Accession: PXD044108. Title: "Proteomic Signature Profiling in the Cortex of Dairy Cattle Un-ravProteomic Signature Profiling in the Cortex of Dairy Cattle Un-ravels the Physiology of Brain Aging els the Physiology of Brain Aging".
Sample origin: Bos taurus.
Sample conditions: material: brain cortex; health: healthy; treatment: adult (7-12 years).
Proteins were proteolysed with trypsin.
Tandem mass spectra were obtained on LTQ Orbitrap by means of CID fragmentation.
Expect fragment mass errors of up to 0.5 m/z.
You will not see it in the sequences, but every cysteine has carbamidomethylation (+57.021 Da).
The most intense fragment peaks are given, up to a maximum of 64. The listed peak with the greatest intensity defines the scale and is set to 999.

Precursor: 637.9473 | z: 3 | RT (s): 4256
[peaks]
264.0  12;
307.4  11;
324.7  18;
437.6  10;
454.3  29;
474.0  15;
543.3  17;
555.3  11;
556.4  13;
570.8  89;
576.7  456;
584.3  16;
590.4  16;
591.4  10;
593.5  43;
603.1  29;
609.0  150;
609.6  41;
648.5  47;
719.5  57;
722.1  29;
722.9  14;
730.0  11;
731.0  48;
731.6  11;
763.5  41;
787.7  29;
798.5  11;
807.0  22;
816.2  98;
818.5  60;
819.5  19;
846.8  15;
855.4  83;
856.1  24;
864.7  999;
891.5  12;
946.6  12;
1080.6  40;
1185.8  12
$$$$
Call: SPPGLCN(+0.98)MYQDGHHAAR [0.90]
Mods: deamidation on N7
Mass error: +2.5 ppm
Intensity explained: 81%
Bond coverage: 10 of 16
Protein: Myelin basic protein (MBP, A0ABI0P6E6)
Location: 74-90
Stretches of unproven order: C6-N7, M8-Y9, G12-H13, H14-R17
Matched peaks: y4 454.3; y15-H2O+++ 570.8; y15+++ 576.7; y10++ 593.5; y16+++ 609.0; y6 648.5; y12-H2O++ 722.1; y12++ 731.0; y7 763.5; y13++ 787.7; y14-H2O++ 807.0; y14++ 816.2; y15-H2O++ 855.4; y15++ 864.7; y8 891.5